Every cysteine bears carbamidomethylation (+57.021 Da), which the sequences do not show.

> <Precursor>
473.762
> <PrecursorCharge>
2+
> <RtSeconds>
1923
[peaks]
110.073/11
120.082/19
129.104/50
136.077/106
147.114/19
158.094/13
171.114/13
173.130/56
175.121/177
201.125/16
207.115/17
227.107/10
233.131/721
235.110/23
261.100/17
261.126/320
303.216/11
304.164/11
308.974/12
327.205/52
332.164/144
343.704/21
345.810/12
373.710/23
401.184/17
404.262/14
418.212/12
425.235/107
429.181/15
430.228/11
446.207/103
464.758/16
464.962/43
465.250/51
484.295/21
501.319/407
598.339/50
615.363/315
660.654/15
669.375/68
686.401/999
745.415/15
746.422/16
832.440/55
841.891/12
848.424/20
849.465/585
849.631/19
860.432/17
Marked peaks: y6 = 686.401, a2 = 233.131, y7 = 849.465, y4 = 501.319, b2 = 261.126, y5 = 615.363, y1 = 175.121, b3 = 332.164, y7²⁺ = 425.235, immonium Y = 136.077, b4 = 446.207, y6-NH3 = 669.375, y7-NH3 = 832.440, internal PTK = 327.205, prec-NH3²⁺ = 465.250, y5-NH3 = 598.339, internal YA = 235.110, y4-NH3 = 484.295, y6²⁺ = 343.704, internal YA-CO = 207.115, prec-H2O²⁺ = 464.758, b4-NH3 = 429.181, y3 = 404.262, y1-NH3 = 158.094, a4 = 418.212, y2 = 303.216
Putative peptide: PYANPTKR (very high, 99%)
Modifications: none; Formula: C42H67N13O12; Share of listed intensity explained: 91%

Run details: Sample from Homo sapiens. Fragmentation technique: HCD.